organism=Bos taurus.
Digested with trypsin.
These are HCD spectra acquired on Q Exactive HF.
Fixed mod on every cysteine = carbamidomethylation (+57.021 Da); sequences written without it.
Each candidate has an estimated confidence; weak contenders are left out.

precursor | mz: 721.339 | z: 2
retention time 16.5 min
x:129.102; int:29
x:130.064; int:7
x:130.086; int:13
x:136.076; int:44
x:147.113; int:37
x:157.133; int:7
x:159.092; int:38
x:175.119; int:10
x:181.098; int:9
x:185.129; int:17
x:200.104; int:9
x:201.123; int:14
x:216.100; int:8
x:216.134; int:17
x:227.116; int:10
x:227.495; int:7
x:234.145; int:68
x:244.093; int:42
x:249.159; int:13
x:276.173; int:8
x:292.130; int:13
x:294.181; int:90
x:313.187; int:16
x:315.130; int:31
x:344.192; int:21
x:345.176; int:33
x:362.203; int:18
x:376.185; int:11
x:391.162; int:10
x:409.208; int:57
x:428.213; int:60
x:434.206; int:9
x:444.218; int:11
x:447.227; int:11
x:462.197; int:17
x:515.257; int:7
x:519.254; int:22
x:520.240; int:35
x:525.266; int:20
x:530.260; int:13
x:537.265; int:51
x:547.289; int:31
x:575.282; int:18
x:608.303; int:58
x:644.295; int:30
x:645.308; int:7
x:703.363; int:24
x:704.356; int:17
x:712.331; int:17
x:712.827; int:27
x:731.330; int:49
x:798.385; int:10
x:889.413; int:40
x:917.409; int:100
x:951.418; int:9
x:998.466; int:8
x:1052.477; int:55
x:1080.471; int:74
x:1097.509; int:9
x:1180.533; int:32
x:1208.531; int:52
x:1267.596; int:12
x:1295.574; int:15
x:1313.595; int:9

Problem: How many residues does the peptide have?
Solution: 12 residues in total.

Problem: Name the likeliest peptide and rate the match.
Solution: SRAEAESWYQSK [0.99]

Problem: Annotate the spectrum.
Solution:
129.102  y1-H2O
130.086  y1-NH3
136.076  immonium Y
147.113  y1
159.092  immonium W
216.134  y2-H2O
227.116  b2-NH3
234.145  y2
292.130  internal-YQ
344.192  y3-H2O
345.176  y3-NH3
362.203  y3
444.218  b4
515.257  b5
525.266  y4
644.295  b6
712.331  precursor-H2O++
712.827  precursor-NH3++
731.330  b7
798.385  y6
889.413  a8
917.409  b8
998.466  y8
1052.477  a9
1080.471  b9
1180.533  y10-H2O
1208.531  b10
1295.574  b11